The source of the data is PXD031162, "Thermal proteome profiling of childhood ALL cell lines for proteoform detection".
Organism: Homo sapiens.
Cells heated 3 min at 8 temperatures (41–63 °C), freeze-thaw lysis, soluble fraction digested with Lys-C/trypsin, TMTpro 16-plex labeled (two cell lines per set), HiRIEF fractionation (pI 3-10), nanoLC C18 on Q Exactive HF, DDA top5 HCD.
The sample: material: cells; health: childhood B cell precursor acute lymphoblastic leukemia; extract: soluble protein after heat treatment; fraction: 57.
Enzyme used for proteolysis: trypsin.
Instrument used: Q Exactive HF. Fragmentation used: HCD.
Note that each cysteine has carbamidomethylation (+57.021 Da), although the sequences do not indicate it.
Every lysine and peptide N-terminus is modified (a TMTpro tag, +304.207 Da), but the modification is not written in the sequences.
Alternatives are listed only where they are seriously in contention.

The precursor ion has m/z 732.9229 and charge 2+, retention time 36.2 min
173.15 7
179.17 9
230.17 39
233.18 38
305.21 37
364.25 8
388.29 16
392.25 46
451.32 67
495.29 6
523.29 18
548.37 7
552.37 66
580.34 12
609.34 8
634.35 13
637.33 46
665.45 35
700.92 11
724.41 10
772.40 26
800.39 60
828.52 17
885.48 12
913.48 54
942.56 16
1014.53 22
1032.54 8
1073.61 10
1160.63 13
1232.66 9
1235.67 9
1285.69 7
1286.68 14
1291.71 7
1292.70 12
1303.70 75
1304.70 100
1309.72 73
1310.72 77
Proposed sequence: SMNYLTK
Confidence in the match: firm
PTMs: only the fixed ones; Protein match: UDP-glucose:glycoprotein glucosyltransferase 1 (UGGT1, Q9NYU2); Species: Homo sapiens; Precursor neutral mass: 1463.831 Da; Termini: one end was not made by the enzyme
Identified fragments: 451.32 = y1; 552.37 = y2; 800.39 = b4; 913.48 = b5; 392.25 = b1; 637.33 = b3; 305.21 = whole tag; 665.45 = y3; 772.40 = a4; 1014.53 = b6; 523.29 = b2; 828.52 = y4; 942.56 = y5; 885.48 = a5; 724.41 = precursor-NH3^2; 1073.61 = y6; 364.25 = a1; 609.34 = a3; 495.29 = a2